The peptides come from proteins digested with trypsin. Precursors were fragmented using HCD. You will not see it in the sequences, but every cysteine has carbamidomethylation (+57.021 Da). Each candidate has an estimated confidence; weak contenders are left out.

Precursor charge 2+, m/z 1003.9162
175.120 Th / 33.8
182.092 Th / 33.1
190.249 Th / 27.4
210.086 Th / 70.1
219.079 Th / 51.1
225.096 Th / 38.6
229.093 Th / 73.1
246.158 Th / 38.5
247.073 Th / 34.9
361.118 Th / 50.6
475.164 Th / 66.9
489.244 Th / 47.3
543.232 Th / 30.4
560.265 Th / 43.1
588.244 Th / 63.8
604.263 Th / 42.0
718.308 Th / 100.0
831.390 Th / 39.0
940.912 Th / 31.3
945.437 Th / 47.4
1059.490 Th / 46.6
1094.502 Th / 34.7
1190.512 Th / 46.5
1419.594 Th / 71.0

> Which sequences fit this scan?
DMNNINDMNNINDNNNK (0.99)

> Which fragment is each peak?
y4+ 489.24; y5+ 604.26; y6+ 718.31; y7+ 831.39; y8+ 945.44; y9+ 1059.49; y10+ 1190.51; y12+ 1419.59; b2+ 247.07; b3+ 361.12; b4+ 475.16; b5+ 588.24; a2+ 219.08; internal NN 229.09

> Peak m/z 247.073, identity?
At m/z 247.073 the ion is b2+, which denotes the first 2 residues (DM), charge 1+.